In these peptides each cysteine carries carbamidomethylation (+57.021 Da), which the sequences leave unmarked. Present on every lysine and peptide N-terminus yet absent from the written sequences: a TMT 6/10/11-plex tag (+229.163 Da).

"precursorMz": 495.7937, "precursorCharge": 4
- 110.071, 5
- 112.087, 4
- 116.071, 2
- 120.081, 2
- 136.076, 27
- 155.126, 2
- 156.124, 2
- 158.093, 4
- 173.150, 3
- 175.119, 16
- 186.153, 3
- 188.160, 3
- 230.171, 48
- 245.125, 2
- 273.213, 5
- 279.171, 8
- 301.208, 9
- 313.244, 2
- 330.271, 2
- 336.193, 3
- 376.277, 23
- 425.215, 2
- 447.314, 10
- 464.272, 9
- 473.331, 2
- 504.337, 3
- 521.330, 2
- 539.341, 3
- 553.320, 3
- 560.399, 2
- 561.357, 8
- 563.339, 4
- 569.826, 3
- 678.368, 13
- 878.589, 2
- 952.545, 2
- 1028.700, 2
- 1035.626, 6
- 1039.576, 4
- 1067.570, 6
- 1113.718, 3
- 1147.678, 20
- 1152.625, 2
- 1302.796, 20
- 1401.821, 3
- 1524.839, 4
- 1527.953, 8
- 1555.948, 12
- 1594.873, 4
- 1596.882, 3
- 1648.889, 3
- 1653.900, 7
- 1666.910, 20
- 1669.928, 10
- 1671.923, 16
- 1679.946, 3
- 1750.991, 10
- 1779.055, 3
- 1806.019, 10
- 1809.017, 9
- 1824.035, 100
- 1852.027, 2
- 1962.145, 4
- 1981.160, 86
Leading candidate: AYVDKYKYSR 99%
Mods: only the fixed ones
Formula: C84[13C]12H149N18[15N]3O23
Calculated monoisotopic mass: 1979.1449 Da
Intensity explained: 31%
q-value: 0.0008
Source protein: Protein SCAF11 (SCAF11, Q99590)
Protein positions: 1435-1444
Matched peaks:
175.119	y(1)
425.215	y(3)
1302.796	y(6)
1679.946	y(9)
301.208	b(1)
464.272	b(2)
563.339	b(3)
678.368	b(4)
1035.626	b(5)
1555.948	b(7)
158.093	y(1)-17
245.125	y(2)-17
273.213	a(1)
1527.953	a(7)
878.589	int(KYK)
112.087	immonium R-17
136.076	immonium Y
230.171	cleaved tag

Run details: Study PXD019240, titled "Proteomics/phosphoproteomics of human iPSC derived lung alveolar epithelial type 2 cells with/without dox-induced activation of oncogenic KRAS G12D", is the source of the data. Sample species: Homo sapiens. Protease: trypsin. Which instrument? Q Exactive HF-X. Fragment m/z values are singly charged equivalents where a charge could be assigned, and as recorded otherwise.